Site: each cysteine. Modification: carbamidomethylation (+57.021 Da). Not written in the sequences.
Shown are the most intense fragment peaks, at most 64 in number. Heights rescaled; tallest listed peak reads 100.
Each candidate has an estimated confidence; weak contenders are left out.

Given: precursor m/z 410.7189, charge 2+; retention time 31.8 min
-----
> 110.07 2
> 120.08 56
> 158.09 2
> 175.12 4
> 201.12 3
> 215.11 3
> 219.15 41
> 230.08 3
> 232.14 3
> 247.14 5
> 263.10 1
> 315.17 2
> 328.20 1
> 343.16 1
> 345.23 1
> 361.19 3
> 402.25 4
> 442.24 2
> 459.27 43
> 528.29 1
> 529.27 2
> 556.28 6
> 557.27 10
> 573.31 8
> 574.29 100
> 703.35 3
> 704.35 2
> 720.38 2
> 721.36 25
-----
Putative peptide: VFN[Deamidated]GGLGR (99%)
Calculated monoisotopic mass: 819.4239 Da
Error: -0.8 ppm
Matched intensity: 91%
Neutral mass: 819.423 Da
Order not fixed by the main ion series: none
Ion assignments: 120.08: imm F; 158.09: y1-NH3; 175.12: y1; 215.11: y2-NH3; 219.15: a2; 230.08: internal-N[Deamidated]GG; 232.14: y2; 247.14: b2; 263.10: internal-FN[Deamidated]; 328.20: y3-NH3; 343.16: internal-N[Deamidated]GGL; 345.23: y3; 361.19: y7^2; 402.25: y4; 442.24: y5-NH3; 459.27: y5; 557.27: y6-NH3; 574.29: y6; 721.36: y7

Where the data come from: The sample was obtained from Homo sapiens. Digestion of the proteins employed trypsin. Fragmentation was carried out by HCD.